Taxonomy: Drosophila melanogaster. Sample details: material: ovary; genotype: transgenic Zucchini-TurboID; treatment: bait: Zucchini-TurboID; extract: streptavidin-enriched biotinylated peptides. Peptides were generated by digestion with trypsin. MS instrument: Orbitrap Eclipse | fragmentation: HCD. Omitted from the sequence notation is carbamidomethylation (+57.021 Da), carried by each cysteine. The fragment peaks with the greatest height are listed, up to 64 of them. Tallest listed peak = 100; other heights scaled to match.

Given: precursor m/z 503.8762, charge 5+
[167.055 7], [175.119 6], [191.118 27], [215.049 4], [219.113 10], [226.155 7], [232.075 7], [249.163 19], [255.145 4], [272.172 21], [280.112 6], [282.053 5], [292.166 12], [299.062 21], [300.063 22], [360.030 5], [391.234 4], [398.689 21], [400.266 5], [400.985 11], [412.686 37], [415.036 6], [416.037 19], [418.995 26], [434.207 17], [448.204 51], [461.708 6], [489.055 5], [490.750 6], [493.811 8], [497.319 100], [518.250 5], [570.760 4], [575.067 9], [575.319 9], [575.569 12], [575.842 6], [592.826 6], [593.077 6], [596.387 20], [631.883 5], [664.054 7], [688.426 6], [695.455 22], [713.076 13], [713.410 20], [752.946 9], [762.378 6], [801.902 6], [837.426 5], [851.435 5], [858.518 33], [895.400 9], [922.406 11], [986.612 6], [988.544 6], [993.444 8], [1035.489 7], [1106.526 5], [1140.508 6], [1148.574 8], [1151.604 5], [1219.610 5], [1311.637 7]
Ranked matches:
- FACFERTVELLYKYVVPKPR, 0.99
Modified residues: only the fixed ones
Formula: C119H183N29O29S
Theoretical neutral mass: 2514.3457 Da
Precursor error: -0.4 ppm
Protein: Phosphate carrier protein, mitochondrial (Mpcp2, Q9XZE4)
Species: Drosophila melanogaster
Explained peaks:
[167.055 7] (none), [175.119 6] (y_1), [191.118 27] (a_2), [215.049 4] (none), [219.113 10] (b_2), [226.155 7] (int PK), [232.075 7] (int AC), [249.163 19] (y_4++), [255.145 4] (y_2-NH3), [272.172 21] (y_2), [280.112 6] (none), [282.053 5] (none), [292.166 12] (int YK), [299.062 21] (none), [300.063 22] (none), [360.030 5] (none), [391.234 4] (int KYV), [398.689 21] (none), [400.266 5] (y_3), [400.985 11] (none), [412.686 37] (none), [415.036 6] (none), [416.037 19] (none), [418.995 26] (none), [434.207 17] (none), [448.204 51] (none), [461.708 6] (none), [489.055 5] (none), [490.750 6] (none), [493.811 8] (y_8++), [497.319 100] (y_4), [518.250 5] (none), [570.760 4] (b_9++), [575.067 9] (none), [575.319 9] (none), [575.569 12] (none), [575.842 6] (none), [592.826 6] (none), [593.077 6] (none), [596.387 20] (y_5), [631.883 5] (y_10++), [664.054 7] (y_16+++), [688.426 6] (y_11++), [695.455 22] (y_6), [713.076 13] (y_17+++), [713.410 20] (y_17+++ iso1), [752.946 9] (y_12++), [762.378 6] (none), [801.902 6] (none), [837.426 5] (none), [851.435 5] (none), [858.518 33] (y_7), [895.400 9] (none), [922.406 11] (none), [986.612 6] (y_8), [988.544 6] (none), [993.444 8] (none), [1035.489 7] (none), [1106.526 5] (none), [1140.508 6] (b_9), [1148.574 8] (none), [1151.604 5] (none), [1219.610 5] (none), [1311.637 7] (none)